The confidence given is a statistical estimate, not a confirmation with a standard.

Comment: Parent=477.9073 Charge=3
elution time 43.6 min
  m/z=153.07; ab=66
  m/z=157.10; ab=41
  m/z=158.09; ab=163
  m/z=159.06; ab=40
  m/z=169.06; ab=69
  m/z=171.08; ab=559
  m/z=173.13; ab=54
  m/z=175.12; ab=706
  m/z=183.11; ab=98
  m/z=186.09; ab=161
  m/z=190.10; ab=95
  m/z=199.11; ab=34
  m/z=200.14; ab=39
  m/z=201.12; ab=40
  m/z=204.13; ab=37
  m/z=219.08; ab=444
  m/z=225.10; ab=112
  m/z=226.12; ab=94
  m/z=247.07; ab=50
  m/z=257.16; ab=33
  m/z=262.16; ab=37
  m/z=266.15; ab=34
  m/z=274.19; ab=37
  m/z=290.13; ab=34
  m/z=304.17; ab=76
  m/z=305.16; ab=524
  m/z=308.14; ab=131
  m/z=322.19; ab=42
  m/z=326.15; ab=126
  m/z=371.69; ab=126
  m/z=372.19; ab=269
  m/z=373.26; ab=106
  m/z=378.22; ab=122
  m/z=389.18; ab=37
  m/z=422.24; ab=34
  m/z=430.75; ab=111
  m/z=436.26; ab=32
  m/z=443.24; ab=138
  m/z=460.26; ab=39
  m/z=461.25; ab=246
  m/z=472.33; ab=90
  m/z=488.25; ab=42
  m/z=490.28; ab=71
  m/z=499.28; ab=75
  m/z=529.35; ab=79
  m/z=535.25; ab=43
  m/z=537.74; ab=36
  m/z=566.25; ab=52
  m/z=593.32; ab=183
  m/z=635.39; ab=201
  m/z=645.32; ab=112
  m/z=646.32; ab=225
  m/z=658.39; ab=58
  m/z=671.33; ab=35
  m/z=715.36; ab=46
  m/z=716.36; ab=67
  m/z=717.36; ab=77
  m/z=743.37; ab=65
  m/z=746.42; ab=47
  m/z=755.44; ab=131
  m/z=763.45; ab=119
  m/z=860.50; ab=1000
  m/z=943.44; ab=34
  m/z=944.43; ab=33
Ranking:
  DMTSHPQYVVVR (99%)
Modifications: none; Calculated monoisotopic mass: 1430.6976 Da; Matched intensity: 49%; Backbone bonds with an ion: 9 of 11; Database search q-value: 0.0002; Protein match: Coenzyme F420 hydrogenase (CHLRE_11g468700v5, A0A2K3D865); Organism: Chlamydomonas reinhardtii; Neutral mass: 1430.700 Da
Marked peaks: 175.12 y1+ | 274.19 y2+ | 373.26 y3+ | 472.33 y4+ | 635.39 y5+ | 763.45 y6+ | 860.50 y7+ | 430.75 y7++ | 499.28 y8++ | 593.32 y10++ | 247.07 b2+ | 158.09 y1-NH3+ | 257.16 y2-NH3+ | 746.42 y6-NH3+ | 422.24 y7-NH3++ | 219.08 a2+ | 716.36 precursor++ | 225.10 int SH | 226.12 int PQ | 308.14 int TSH-H2O | 326.15 int TSH | 389.18 int PQY | 488.25 int PQYV

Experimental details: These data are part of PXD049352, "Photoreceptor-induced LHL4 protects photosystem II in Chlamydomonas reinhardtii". The sample comes from Chlamydomonas reinhardtii. The peptides result from digestion with trypsin. Measurements were performed with Orbitrap Exploris 480 as the instrument.